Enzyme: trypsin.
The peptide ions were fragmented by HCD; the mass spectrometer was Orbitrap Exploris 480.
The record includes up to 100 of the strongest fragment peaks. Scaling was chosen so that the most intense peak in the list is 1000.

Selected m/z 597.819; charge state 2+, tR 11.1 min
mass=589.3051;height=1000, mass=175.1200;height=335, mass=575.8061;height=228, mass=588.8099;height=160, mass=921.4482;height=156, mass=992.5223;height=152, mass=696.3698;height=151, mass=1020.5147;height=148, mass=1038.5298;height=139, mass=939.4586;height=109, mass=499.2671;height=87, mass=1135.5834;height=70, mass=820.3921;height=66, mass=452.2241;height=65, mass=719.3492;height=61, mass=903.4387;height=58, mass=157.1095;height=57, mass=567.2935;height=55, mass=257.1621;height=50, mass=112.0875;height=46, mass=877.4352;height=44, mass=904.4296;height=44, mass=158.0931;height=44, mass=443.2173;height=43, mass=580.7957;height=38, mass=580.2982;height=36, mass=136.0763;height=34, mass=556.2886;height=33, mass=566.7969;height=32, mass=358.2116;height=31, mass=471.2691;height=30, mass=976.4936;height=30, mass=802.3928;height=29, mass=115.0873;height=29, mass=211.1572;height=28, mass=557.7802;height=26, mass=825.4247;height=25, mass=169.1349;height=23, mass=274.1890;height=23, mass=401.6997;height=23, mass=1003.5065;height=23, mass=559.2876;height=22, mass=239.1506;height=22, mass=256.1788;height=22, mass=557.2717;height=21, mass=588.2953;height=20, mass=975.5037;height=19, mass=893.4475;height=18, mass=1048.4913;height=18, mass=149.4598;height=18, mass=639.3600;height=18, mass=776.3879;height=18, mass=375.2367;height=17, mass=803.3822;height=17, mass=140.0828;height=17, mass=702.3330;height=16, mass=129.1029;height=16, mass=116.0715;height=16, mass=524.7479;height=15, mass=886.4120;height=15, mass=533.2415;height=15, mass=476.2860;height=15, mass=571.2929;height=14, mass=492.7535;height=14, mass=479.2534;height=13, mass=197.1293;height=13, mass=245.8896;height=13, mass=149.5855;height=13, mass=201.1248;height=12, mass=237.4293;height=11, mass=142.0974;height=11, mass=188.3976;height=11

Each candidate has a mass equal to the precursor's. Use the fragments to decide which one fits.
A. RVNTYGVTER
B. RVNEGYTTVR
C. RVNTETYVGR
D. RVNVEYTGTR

Chosen: B (RVNEGYTTVR). Matched b and y ion counts: 7 for A, 15 for B, 7 for C and 6 for D.

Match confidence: 99%
Interpreted peaks:
R-NH3 immonium: 112.0875
Y immonium: 136.0763
y1-H2O: 157.1095
y1-NH3: 158.0931
y1: 175.1200
int. TV: 201.1248
b2-NH3: 239.1506
b2: 256.1788
y2-NH3: 257.1621
y2: 274.1890
y3-NH3: 358.2116
y3: 375.2367
b7-H2O++: 401.6997
b8-H2O++: 452.2241
a4: 471.2691
y4: 476.2860
b4: 499.2671
b5: 556.2886
p-H2O++: 588.8099
p-NH3++: 589.3051
y6: 696.3698
b6-NH3: 702.3330
b6: 719.3492
b7-H2O: 802.3928
b7-NH3: 803.3822
b7: 820.3921
y7: 825.4247
a8: 893.4475
b8-H2O: 903.4387
b8-NH3: 904.4296
b8: 921.4482
y8: 939.4586
a9: 992.5223
b9: 1020.5147
y9: 1038.5298